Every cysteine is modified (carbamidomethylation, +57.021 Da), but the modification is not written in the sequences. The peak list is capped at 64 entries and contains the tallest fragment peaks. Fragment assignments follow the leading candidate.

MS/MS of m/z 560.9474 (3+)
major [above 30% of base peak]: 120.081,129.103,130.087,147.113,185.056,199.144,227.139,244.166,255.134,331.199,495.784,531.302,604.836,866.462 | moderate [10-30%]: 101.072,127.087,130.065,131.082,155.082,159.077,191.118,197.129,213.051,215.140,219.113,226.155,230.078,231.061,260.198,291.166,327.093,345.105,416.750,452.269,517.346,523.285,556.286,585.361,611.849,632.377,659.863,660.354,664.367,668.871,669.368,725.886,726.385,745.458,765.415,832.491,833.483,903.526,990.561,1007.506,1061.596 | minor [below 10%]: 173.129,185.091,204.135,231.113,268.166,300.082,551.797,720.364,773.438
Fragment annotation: 101.072 Imm-Q; 120.081 Imm-F; 129.103 y1-H2O; 130.087 y1-NH3; 147.113 y1; 213.051 b2-NH3; 230.078 b2; 260.198 y2; 327.093 b3-H2O; 345.105 b3; 416.750 y7^2+; 452.269 y8^2+; 495.784 y9^2+; 517.346 y4; 531.302 y10^2+; 604.836 y11^2+; 632.377 y5; 659.863 y12-H2O^2+; 660.354 y12-NH3^2+; 668.871 y12^2+; 669.368 y12^2+ iso1; 726.385 y13^2+; 745.458 y6; 832.491 y7; 903.526 y8; 990.561 y9; 1061.596 y10
Proposed sequence: DNN[Deamidated]QFASASLDRTIK
Match confidence: 0.75
Alternatives: DN[Deamidated]NQFASASLDRTIK [0.20]
Protein match: Coatomer subunit beta' (COPB2, P35606) | Protein positions: 154-168

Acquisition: Sampled organism(s): Homo sapiens. Experimental condition: method: Q Exactive, LC-MS/MS. enzyme=trypsin. Tandem mass spectra were obtained by HCD.